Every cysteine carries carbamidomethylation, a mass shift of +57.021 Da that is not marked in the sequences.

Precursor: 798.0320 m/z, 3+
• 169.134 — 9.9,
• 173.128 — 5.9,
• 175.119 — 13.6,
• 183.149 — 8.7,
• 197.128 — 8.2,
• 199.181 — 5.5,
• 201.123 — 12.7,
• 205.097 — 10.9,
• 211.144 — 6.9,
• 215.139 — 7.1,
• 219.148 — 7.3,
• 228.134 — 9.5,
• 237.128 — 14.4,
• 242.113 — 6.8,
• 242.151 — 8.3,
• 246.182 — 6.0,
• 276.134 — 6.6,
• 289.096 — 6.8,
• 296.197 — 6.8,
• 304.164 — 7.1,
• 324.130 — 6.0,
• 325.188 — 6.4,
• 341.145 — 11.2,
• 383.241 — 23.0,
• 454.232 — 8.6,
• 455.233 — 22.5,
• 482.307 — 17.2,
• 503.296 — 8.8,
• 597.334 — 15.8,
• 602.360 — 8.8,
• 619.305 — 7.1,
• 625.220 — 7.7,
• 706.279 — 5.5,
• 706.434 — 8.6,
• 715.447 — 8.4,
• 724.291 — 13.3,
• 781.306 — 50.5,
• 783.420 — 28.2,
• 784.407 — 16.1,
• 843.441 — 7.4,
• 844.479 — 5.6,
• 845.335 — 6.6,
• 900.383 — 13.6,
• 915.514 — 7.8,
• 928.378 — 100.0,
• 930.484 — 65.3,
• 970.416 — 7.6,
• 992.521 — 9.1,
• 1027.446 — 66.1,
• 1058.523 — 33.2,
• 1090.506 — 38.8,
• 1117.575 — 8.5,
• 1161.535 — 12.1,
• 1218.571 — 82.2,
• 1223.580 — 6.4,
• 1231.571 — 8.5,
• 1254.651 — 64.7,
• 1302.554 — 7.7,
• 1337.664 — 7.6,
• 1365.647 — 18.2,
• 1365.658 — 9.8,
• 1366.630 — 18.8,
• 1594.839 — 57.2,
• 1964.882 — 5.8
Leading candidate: ADHADDVGFVFGACFWDVHVK [0.99]
Modified residues: only the fixed ones
Formula: C110H150N28O31S
Calculated monoisotopic mass: 2391.0743 Da
Intensity explained: 55%
Cleavages seen: 15 of 20
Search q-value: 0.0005
Species: Danio rerio
Neutral mass: 2391.074 Da
Order not shown by the fragments: A1-H3, A4-D6, V20-K21
Fragment matches:
• 169.134 — 9.9 = none,
• 173.128 — 5.9 = none,
• 175.119 — 13.6 = none,
• 183.149 — 8.7 = none,
• 197.128 — 8.2 = none,
• 199.181 — 5.5 = none,
• 201.123 — 12.7 = none,
• 205.097 — 10.9 = int(GF),
• 211.144 — 6.9 = none,
• 215.139 — 7.1 = none,
• 219.148 — 7.3 = none,
• 228.134 — 9.5 = none,
• 237.128 — 14.4 = none,
• 242.113 — 6.8 = none,
• 242.151 — 8.3 = none,
• 246.182 — 6.0 = y2,
• 276.134 — 6.6 = int(FGA),
• 289.096 — 6.8 = int(GAC),
• 296.197 — 6.8 = none,
• 304.164 — 7.1 = int(VGF),
• 324.130 — 6.0 = b3,
• 325.188 — 6.4 = none,
• 341.145 — 11.2 = none,
• 383.241 — 23.0 = y3,
• 454.232 — 8.6 = none,
• 455.233 — 22.5 = none,
• 482.307 — 17.2 = y4,
• 503.296 — 8.8 = none,
• 597.334 — 15.8 = y5,
• 602.360 — 8.8 = none,
• 619.305 — 7.1 = none,
• 625.220 — 7.7 = b6,
• 706.279 — 5.5 = b7-H2O,
• 706.434 — 8.6 = none,
• 715.447 — 8.4 = none,
• 724.291 — 13.3 = b7,
• 781.306 — 50.5 = b8,
• 783.420 — 28.2 = y6,
• 784.407 — 16.1 = none,
• 843.441 — 7.4 = none,
• 844.479 — 5.6 = none,
• 845.335 — 6.6 = none,
• 900.383 — 13.6 = a9,
• 915.514 — 7.8 = none,
• 928.378 — 100.0 = b9,
• 930.484 — 65.3 = y7,
• 970.416 — 7.6 = none,
• 992.521 — 9.1 = none,
• 1027.446 — 66.1 = b10,
• 1058.523 — 33.2 = none,
• 1090.506 — 38.8 = y8,
• 1117.575 — 8.5 = none,
• 1161.535 — 12.1 = y9,
• 1218.571 — 82.2 = y10,
• 1223.580 — 6.4 = none,
• 1231.571 — 8.5 = none,
• 1254.651 — 64.7 = none,
• 1302.554 — 7.7 = b13,
• 1337.664 — 7.6 = none,
• 1365.647 — 18.2 = y11,
• 1365.658 — 9.8 = none,
• 1366.630 — 18.8 = none,
• 1594.839 — 57.2 = none,
• 1964.882 — 5.8 = none

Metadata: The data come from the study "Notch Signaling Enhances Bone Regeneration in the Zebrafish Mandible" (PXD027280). Species of origin: Danio rerio. Sample conditions: material: regenerating mandible tissue. Enzymatic digestion was performed using trypsin. Mass spectrometer used: Q Exactive HF. The peak lists were processed by MaxQuant, which moves fragments of known charge to their 1+ m/z.